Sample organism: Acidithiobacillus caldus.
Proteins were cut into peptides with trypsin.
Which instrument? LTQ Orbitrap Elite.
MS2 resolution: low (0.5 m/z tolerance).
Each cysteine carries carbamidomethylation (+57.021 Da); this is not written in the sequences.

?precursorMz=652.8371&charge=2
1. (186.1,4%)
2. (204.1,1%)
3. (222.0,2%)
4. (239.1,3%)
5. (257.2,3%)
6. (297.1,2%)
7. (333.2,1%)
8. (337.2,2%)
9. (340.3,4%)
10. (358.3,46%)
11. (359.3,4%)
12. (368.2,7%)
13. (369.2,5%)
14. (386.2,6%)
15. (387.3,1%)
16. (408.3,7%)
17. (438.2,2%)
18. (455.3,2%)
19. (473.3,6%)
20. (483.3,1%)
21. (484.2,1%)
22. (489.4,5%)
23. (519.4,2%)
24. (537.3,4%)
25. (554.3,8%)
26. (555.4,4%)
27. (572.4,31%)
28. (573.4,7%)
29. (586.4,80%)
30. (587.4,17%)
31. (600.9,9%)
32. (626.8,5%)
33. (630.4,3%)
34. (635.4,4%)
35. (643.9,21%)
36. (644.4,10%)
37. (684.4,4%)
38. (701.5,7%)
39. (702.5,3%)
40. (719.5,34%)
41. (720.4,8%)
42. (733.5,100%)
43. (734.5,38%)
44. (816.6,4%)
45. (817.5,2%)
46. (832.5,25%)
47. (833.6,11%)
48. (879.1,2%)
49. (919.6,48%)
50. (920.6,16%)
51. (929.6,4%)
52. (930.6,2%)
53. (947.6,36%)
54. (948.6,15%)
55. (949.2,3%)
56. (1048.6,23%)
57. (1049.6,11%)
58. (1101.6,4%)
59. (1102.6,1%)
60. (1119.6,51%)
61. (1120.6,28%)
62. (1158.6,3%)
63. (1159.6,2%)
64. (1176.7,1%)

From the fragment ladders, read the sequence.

Neutral precursor mass: 1303.660 Da, from m/z 652.8371 at charge 2+.

y ions, from the C-terminus, starting at water plus a proton (19.018):
y2 204.1: +185.1 = perhaps A + N, or G + K/Q (order unknown)
y4 358.3: +154.2 = perhaps G + P (order unknown)
y5 489.4: +131.1 = M
y6 586.4: +97.0 = P
y7 733.5: +147.1 = F
y8 832.5: +99.0 = V
y9 919.6: +87.1 = S
y10 1048.6: +129.0 = E
y11 1119.6: +71.0 = A
Between the last y ion and the whole peptide (MH+): 185.1 = perhaps A + N, or G + K/Q (order unknown)

Beginning at a proton (1.007), read the b ions from the N-terminus:
b? 257.2: +256.2 = perhaps K/Q + K/Q
b? 386.2: +129.0 = E
b? 473.3: +87.1 = S
b? 572.4: +99.1 = V
b? 719.5: +147.1 = F
b? 816.6: +97.1 = P
b? 947.6: +131.0 = M
b? 1158.6: +211.0 = perhaps N + P (order unknown)
Taking water and the last b ion from MH+ leaves 128.1 = K/Q

The complement of y 204.1 lies 57.0 from b 1158.6: G

That gives <185.1>AESVFPM<154.2>G(K/Q); these steps do not settle the rest.

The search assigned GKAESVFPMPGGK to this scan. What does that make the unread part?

185.1 = GK (calculated 185.116)
154.2 = PG (calculated 154.074)
Peptide mass: 1303.659 Da (calculated).

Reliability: 99%
Ion assignments:
- 733.5: y7
- 586.4: y6
- 1119.6: y11
- 919.6: y9
- 358.3: y4
- 734.5: y7 M+1
- 947.6: b9
- 719.5: b7
- 572.4: b6
- 1120.6: y11 M+1
- 832.5: y8
- 1048.6: y10
- 643.9: p-H2O 2+
- 587.4: y6 M+1
- 920.6: y9 M+1
- 948.6: b9 M+1
- 833.6: y8 M+1
- 1049.6: y10 M+1
- 720.4: b7 M+1
- 554.3: b6-H2O
- 701.5: b7-H2O
- 573.4: b6 M+1
- 368.2: b4-H2O
- 386.2: b4
- 473.3: b5
- 489.4: y5
- 340.3: y4-H2O
- 816.6: b8
- 359.3: y4 M+1
- 929.6: b9-H2O
- 257.2: b3
- 1158.6: b12
- 239.1: b3-H2O
- 455.3: b5-H2O
- 1159.6: b12 M+1
- 817.5: b8 M+1
- 204.1: y2
- 387.3: b4 M+1